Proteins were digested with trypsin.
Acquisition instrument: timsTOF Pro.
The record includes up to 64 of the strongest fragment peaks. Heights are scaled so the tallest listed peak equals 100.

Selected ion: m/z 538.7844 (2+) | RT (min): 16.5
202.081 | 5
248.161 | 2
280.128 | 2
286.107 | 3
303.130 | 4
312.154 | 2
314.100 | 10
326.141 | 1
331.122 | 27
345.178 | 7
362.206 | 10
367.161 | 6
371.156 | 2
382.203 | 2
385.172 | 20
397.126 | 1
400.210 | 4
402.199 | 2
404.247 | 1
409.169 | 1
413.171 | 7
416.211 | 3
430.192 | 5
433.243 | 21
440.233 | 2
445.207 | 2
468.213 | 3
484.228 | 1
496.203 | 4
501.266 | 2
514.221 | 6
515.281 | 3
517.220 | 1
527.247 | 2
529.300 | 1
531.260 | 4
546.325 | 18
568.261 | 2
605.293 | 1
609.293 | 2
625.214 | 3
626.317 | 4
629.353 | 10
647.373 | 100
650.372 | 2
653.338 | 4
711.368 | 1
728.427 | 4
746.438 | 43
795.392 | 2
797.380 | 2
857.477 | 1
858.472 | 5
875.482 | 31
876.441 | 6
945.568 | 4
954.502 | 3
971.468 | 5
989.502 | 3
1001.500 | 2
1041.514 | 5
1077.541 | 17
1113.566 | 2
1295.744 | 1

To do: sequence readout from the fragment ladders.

At charge 2+, a precursor m/z of 538.7844 gives a neutral mass of 1075.554 Da.

Stepping through the y ions from the C-terminus, beginning from water plus a proton (19.018):
y2 248.161: +229.143 = possibly K + T
y3 362.206: +114.045 = N
y4 433.243: +71.037 = A
y5 546.325: +113.082 = L/I
y6 647.373: +101.048 = T
y7 746.438: +99.065 = V
y8 875.482: +129.044 = E
What remains between the final y ion and the whole peptide (MH+)? 201.08 = possibly N + S

b ions read from the N-terminal end; the starting point is a proton (1.007):
b2 202.081: +201.074 = possibly N + S
b3 331.122: +129.041 = E
b4 430.192: +99.070 = V

These steps get as far as {201.074}EVTLAN{229.143}, leaving the gaps open. L stands for leucine or isoleucine, which have the same mass.

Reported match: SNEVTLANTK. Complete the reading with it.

Gap 201.074 -> SN (201.075)
Gap 229.143 -> TK (229.143)
Total: 1075.551 Da calculated, 1075.554 Da from the precursor.

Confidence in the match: confident, 99%
Labelled peaks: b2 (202.081), y2 (248.161), a3 (303.130), b3-NH3 (314.100), b3 (331.122), y3-NH3 (345.178), y3 (362.206), a4 (402.199), b4-NH3 (413.171), y4-NH3 (416.211), b4 (430.192), y4 (433.243), b5-NH3 (514.221), y5-NH3 (529.300), y5 (546.325), b6-H2O (626.317), y6-H2O (629.353), y6 (647.373), y7-H2O (728.427), y7 (746.438), y8-H2O (857.477), y8-NH3 (858.472), y8 (875.482)